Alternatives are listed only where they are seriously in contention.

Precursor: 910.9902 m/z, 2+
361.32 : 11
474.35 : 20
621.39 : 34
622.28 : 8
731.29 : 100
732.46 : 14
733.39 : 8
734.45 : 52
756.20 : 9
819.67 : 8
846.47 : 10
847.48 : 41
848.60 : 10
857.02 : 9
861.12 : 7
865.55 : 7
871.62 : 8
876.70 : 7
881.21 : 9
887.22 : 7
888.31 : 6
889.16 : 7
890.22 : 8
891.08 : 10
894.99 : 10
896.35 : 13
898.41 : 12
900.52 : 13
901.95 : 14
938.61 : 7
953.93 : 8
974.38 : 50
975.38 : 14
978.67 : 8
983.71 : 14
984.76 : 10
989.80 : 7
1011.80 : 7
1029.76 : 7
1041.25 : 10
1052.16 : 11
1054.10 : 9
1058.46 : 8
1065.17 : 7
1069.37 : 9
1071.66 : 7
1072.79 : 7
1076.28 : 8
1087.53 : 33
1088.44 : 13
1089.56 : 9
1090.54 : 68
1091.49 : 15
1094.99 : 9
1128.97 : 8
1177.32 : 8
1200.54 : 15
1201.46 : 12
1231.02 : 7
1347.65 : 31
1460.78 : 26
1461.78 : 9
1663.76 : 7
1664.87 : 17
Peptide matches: {"[+229.1629]-MLFLLGADGGC[+125.0477]ITR": "confident, 99%"}
Modifications: a TMT 6/10/11-plex tag on the N-terminus and N-ethylmaleimide on C11
Formula: C78[13C]4H134N19[15N]O22S2
Calculated mass: 1819.9528 Da
Intensity explained: 62%
Bonds covered: 7 of 13
Taxon: Mus musculus
Observed mass: 1819.966 Da
Residues the ladder does not order: G6-A7, G9-R14
Interpreted peaks: y6 731.29; y7 +D 846.47; y9 +GA 974.38; y10 +L 1087.53; y11 +L 1200.54; y12 +F 1347.65; y13 +L 1460.78; b1 +[+229.1629]-M 361.32; b2 +L 474.35; b3 +F 621.39; b4 +L 734.45; b5 +L 847.48; b8 +GAD 1090.54; precursor-H2O²⁺ 901.95; b3 13C 622.28; y6 13C 732.46; b5 13C 848.60; y9 13C 975.38; y10 13C 1088.44; b8 13C 1091.49; y11 13C 1201.46; y13 13C 1461.78

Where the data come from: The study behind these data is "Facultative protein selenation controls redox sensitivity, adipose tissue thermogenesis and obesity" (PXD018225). Origin (species): Mus musculus. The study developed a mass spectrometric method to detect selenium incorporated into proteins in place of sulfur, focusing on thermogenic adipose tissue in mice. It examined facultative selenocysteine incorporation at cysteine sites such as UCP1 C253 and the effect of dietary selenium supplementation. Proteins were proteolysed with trypsin. Recorded with CID fragmentation (instrument: LTQ Orbitrap Velos). Low-resolution MS/MS; allow 0.5 m/z on fragment masses.